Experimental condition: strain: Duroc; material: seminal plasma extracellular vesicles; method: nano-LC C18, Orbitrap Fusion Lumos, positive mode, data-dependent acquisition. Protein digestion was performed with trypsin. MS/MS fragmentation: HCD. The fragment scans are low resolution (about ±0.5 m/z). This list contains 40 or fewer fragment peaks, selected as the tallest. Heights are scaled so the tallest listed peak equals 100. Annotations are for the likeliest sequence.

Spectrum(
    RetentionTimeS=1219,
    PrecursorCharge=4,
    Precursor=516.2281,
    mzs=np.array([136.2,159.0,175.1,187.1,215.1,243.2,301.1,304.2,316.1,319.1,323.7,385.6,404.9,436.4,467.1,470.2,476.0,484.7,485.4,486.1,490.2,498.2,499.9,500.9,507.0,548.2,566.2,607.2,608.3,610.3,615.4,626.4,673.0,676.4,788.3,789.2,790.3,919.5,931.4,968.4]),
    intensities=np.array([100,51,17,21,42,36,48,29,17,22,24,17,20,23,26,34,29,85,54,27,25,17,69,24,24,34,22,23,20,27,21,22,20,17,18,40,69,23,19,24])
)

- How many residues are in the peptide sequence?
  17 amino acid residues.

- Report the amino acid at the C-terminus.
  Arginine, i.e. R.

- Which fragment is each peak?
  136.2 = immonium Y; 159.0 = a2; 175.1 = y1; 187.1 = b2; 304.2 = y5 2+; 323.7 = y8 3+; 385.6 = y6 2+; 436.4 = y7 2+; 470.2 = y4; 484.7 = y8 2+; 566.2 = y9 2+ or b5-H2O; 607.2 = y5; 788.3 = y13 2+ or b13-H2O 2+; 931.4 = b8; 968.4 = y8

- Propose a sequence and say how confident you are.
  DAYHPMSEYPTYHTHGR
Confidence in the match: very high